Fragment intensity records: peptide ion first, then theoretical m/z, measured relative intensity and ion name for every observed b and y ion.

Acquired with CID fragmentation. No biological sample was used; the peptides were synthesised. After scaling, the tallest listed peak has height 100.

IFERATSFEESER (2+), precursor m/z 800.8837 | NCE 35
261.160 3 b2
304.162 5 y2
390.202 5 b3
391.194 40 y3
398.677 2 y6(2+)
442.193 3 y7(2+)
492.717 5 y8(2+)
520.236 58 y4
528.236 3 y9(2+)
541.269 8 b9(2+)
546.303 23 b4
606.286 100 y10(2+)
617.341 8 b5
649.279 14 y5
670.807 17 y11(2+)
713.828 5 b12(2+)
718.388 12 b6
744.342 14 y12(2+)
796.347 6 y6
805.420 3 b7
883.379 35 y7
952.489 18 b8
984.427 34 y8
1055.464 66 y9
1081.531 69 b9
1210.574 65 b10
1211.565 31 y10
1297.606 8 b11
1426.649 52 b12

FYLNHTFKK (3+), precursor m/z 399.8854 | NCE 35
147.113 4 y1
311.139 22 b2
330.695 2 y5(2+)
338.166 3 b5(2+)
388.690 42 b6(2+)
422.276 2 y3
424.223 2 b3
444.259 100 y7(2+)
523.324 3 y4
525.790 35 y8(2+)
526.272 26 b8(2+)
660.383 1 y5

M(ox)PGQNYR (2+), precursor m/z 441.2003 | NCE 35
175.119 13 y1
245.095 27 b2
302.117 7 b3
338.182 37 y2
367.683 23 y6(2+)
430.175 10 b4
452.225 20 y3
580.284 23 y4
637.305 100 y5
707.282 3 b6
734.358 23 y6